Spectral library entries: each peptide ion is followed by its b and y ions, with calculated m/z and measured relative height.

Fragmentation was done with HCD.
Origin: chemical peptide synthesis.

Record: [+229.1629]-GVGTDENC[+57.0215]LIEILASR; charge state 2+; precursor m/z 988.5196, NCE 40
(175.119, 74%) = y1,
(262.151, 15%) = y2,
(287.192, 100%) = b1,
(333.188, 21%) = y3,
(386.260, 46%) = b2,
(443.282, 27%) = b3,
(446.272, 28%) = y4,
(544.329, 22%) = b4,
(559.356, 61%) = y5,
(659.356, 91%) = b5,
(688.399, 18%) = y6,
(788.399, 40%) = b6,
(801.483, 13%) = y7,
(902.442, 42%) = b7,
(914.567, 13%) = y8,
(1062.472, 52%) = b8,
(1074.598, 11%) = y9,
(1175.556, 33%) = b9,
(1188.641, 16%) = y10,
(1288.641, 12%) = b10,
(1317.683, 32%) = y11,
(1417.683, 14%) = b11,
(1432.710, 6%) = y12,
(1533.758, 3%) = y13,
(1590.779, 8%) = y14,
(1689.848, 4%) = y15,
(1801.920, 2%) = b15

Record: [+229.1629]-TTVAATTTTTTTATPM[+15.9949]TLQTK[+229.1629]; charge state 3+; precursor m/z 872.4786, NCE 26
(376.276, 11%) = y1,
(477.323, 11%) = y2,
(532.305, 50%) = y7(2+),
(582.828, 11%) = y8(2+),
(605.382, 16%) = y3,
(718.466, 6%) = y4,
(774.456, 8%) = b6,
(819.514, 7%) = y5,
(875.504, 13%) = b7,
(976.551, 7%) = b8,
(1063.602, 100%) = y7,
(1077.599, 10%) = b9,
(1164.650, 30%) = y8,
(1178.647, 6%) = b10,
(1235.687, 15%) = y9,
(1336.734, 10%) = y10,
(1437.782, 7%) = y11,
(1451.779, 6%) = b13,
(1552.827, 21%) = b14

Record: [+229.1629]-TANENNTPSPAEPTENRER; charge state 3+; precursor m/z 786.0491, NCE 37
(175.119, 38%) = y1,
(287.656, 33%) = y4(2+),
(304.162, 8%) = y2,
(331.218, 25%) = b1,
(402.255, 29%) = b2,
(451.228, 100%) = y7(2+),
(460.263, 4%) = y3,
(515.749, 8%) = y8(2+),
(516.298, 38%) = b3,
(574.306, 12%) = y4,
(599.794, 58%) = y10(2+),
(643.310, 4%) = y11(2+),
(645.341, 42%) = b4,
(691.837, 50%) = y12(2+),
(742.360, 12%) = y13(2+),
(759.383, 54%) = b5,
(799.382, 4%) = y14(2+),
(856.403, 25%) = y15(2+),
(873.426, 54%) = b6,
(901.449, 38%) = y7,
(974.474, 42%) = b7,
(977.946, 4%) = y17(2+),
(1013.465, 17%) = y18(2+),
(1091.514, 12%) = b18(2+),
(1101.528, 21%) = y9,
(1158.559, 12%) = b9,
(1198.581, 12%) = y10,
(1285.613, 4%) = y11,
(1382.666, 12%) = y12

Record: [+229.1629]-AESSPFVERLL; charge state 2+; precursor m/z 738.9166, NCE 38
(132.102, 3%) = y1,
(245.186, 16%) = y2,
(301.207, 56%) = b1,
(401.287, 63%) = y3,
(430.250, 65%) = b2,
(517.282, 34%) = b3,
(530.330, 11%) = y4,
(604.314, 90%) = b4,
(616.827, 100%) = b9(2+),
(629.398, 6%) = y5,
(673.369, 15%) = b10(2+),
(701.367, 4%) = b5,
(776.466, 4%) = y6,
(848.435, 86%) = b6,
(873.519, 30%) = y7,
(947.504, 29%) = b7,
(960.551, 13%) = y8,
(1047.583, 32%) = y9,
(1076.546, 21%) = b8,
(1176.626, 18%) = y10

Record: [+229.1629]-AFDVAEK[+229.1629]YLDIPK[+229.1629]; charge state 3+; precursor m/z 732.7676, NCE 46
(301.207, 35%) = b1,
(376.276, 38%) = y1,
(448.276, 12%) = b2,
(473.328, 100%) = y2,
(563.303, 83%) = b3,
(586.413, 18%) = y3,
(610.358, 9%) = b7(2+),
(662.371, 19%) = b4,
(667.926, 2%) = y7(2+),
(691.890, 5%) = b8(2+),
(701.440, 5%) = y4,
(733.408, 16%) = b5,
(748.432, 3%) = b9(2+),
(805.945, 15%) = b10(2+),
(814.524, 3%) = y5,
(817.500, 1%) = y10(2+),
(862.451, 13%) = b6,
(977.587, 1%) = y6

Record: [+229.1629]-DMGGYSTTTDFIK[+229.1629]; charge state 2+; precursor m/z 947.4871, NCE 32
(345.197, 62%) = b1,
(376.276, 90%) = y1,
(476.238, 25%) = b2,
(489.360, 23%) = y2,
(533.259, 17%) = b3,
(590.281, 23%) = b4,
(636.428, 100%) = y3,
(751.455, 16%) = y4,
(753.344, 71%) = b5,
(840.376, 23%) = b6,
(852.503, 17%) = y5,
(941.424, 17%) = b7,
(953.551, 20%) = y6,
(1042.471, 9%) = b8,
(1054.598, 15%) = y7,
(1141.630, 21%) = y8,
(1143.519, 7%) = b9,
(1258.546, 79%) = b10,
(1304.694, 7%) = y9,
(1361.715, 9%) = y10,
(1405.614, 25%) = b11,
(1418.736, 17%) = y11,
(1518.698, 24%) = b12,
(1549.777, 18%) = y12

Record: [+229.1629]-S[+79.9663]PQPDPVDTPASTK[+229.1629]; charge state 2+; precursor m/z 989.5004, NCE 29
(376.276, 24%) = y1,
(397.169, 92%) = b1,
(477.323, 12%) = y2,
(524.298, 10%) = y8(2+),
(564.355, 15%) = y3,
(572.824, 4%) = y9(2+),
(622.280, 47%) = b3,
(635.393, 3%) = y4,
(678.864, 10%) = y11(2+),
(732.445, 40%) = y5,
(791.420, 5%) = y13(2+),
(833.493, 68%) = y6,
(834.360, 68%) = b5,
(948.520, 18%) = y7,
(1030.481, 5%) = b7,
(1144.641, 100%) = y9,
(1246.555, 3%) = b9,
(1356.721, 36%) = y11,
(1581.832, 26%) = y13

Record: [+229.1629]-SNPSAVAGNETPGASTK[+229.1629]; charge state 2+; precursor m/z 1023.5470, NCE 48
(317.202, 81%) = b1,
(376.276, 43%) = y1,
(431.245, 100%) = b2,
(477.323, 24%) = y2,
(510.282, 1%) = y8(2+),
(528.298, 18%) = b3,
(564.355, 21%) = y3,
(615.330, 56%) = b4,
(631.333, 1%) = y11(2+),
(635.393, 7%) = y4,
(686.367, 52%) = b5,
(692.414, 8%) = y5,
(785.435, 18%) = b6,
(789.467, 31%) = y6,
(856.473, 7%) = b7,
(890.514, 3%) = y7,
(913.494, 4%) = b8,
(1019.557, 2%) = y8,
(1027.537, 3%) = b9,
(1156.580, 1%) = b10

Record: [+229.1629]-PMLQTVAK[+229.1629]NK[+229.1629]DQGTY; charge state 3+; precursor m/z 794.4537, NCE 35
(182.081, 14%) = y1,
(283.129, 7%) = y2,
(327.223, 7%) = b1,
(458.263, 100%) = b2,
(571.348, 74%) = b3,
(664.412, 21%) = b8(2+),
(699.406, 55%) = b4,
(706.401, 17%) = y8(2+),
(721.434, 12%) = b9(2+),
(741.919, 19%) = y9(2+),
(791.454, 10%) = y10(2+),
(800.454, 45%) = b5,
(841.978, 19%) = y11(2+),
(899.522, 24%) = b6,
(906.007, 19%) = y12(2+),
(940.494, 17%) = y6,
(957.576, 10%) = b11(2+),
(962.549, 17%) = y13(2+),
(970.559, 17%) = b7,
(1028.069, 5%) = y14(2+),
(1054.537, 24%) = y7,
(1411.795, 5%) = y8,
(1482.832, 7%) = y9

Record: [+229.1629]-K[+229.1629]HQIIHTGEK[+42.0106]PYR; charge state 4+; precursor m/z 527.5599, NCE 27
(175.119, 14%) = y1,
(294.218, 5%) = b1(2+),
(322.548, 8%) = b4(3+),
(362.747, 7%) = b2(2+),
(405.929, 45%) = b6(3+),
(426.776, 13%) = b3(2+),
(435.235, 44%) = y3,
(439.612, 45%) = b7(3+),
(446.730, 63%) = y7(2+),
(458.619, 10%) = b8(3+),
(483.318, 52%) = b4(2+),
(501.633, 27%) = b9(3+),
(515.259, 18%) = y8(2+),
(539.860, 100%) = b5(2+),
(558.335, 33%) = b10(3+),
(605.341, 21%) = y4,
(608.390, 78%) = b6(2+),
(645.040, 15%) = b12(3+),
(734.383, 16%) = y5,
(751.946, 7%) = b9(2+),
(791.405, 48%) = y6,
(892.452, 34%) = y7,
(1029.511, 9%) = y8

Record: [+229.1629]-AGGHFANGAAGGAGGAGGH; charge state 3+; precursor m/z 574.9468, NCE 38
(120.081, 58%) = imm F,
(156.077, 79%) = y1,
(213.098, 20%) = y2,
(270.120, 34%) = y3,
(276.658, 100%) = b4(2+),
(341.157, 14%) = y4,
(350.192, 53%) = b5(2+),
(385.711, 36%) = b6(2+),
(398.178, 15%) = y5,
(415.250, 38%) = b3,
(442.732, 33%) = b7(2+),
(455.200, 33%) = y6,
(471.243, 93%) = b8(2+),
(506.762, 28%) = b9(2+),
(526.237, 14%) = y7,
(542.280, 10%) = b10(2+),
(552.309, 86%) = b4,
(570.791, 7%) = b11(2+),
(583.258, 15%) = y8,
(599.302, 12%) = b12(2+),
(640.280, 32%) = y9,
(663.331, 4%) = b14(2+),
(691.842, 4%) = b15(2+),
(699.378, 14%) = b5,
(711.317, 27%) = y10,
(770.415, 4%) = b6,
(782.354, 6%) = y11,
(839.375, 12%) = y12,
(884.458, 3%) = b7,
(953.418, 5%) = y13,
(1024.455, 4%) = y14

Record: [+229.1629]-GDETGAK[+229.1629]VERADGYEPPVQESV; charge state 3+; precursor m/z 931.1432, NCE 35
(118.086, 10%) = y1,
(205.118, 23%) = y2,
(287.192, 3%) = b1,
(334.161, 3%) = y3,
(402.219, 20%) = b2,
(462.219, 6%) = y4,
(531.261, 6%) = b3,
(559.316, 4%) = b7(2+),
(608.851, 3%) = b8(2+),
(632.309, 3%) = b4,
(658.341, 5%) = y6,
(673.372, 6%) = b9(2+),
(689.330, 3%) = b5,
(751.422, 5%) = b10(2+),
(755.393, 56%) = y7,
(760.367, 1%) = b6,
(786.941, 1%) = b11(2+),
(844.454, 59%) = b12(2+),
(872.965, 5%) = b13(2+),
(954.497, 18%) = b14(2+),
(1019.018, 100%) = b15(2+),
(1067.544, 16%) = b16(2+),
(1116.071, 10%) = b17(2+),
(1165.605, 20%) = b18(2+),
(1195.605, 1%) = y20(2+),
(1229.634, 8%) = b19(2+),
(1294.156, 1%) = b20(2+),
(1345.736, 1%) = b9

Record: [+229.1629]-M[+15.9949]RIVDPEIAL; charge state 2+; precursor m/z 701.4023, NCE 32
(132.102, 5%) = y1,
(203.139, 12%) = y2,
(316.223, 3%) = y3,
(430.747, 100%) = b5(2+),
(479.273, 1%) = b6(2+),
(542.318, 16%) = y5,
(543.794, 38%) = b7(2+),
(600.336, 30%) = b8(2+),
(635.855, 27%) = b9(2+),
(860.486, 12%) = b5,
(1086.582, 5%) = b7,
(1199.666, 1%) = b8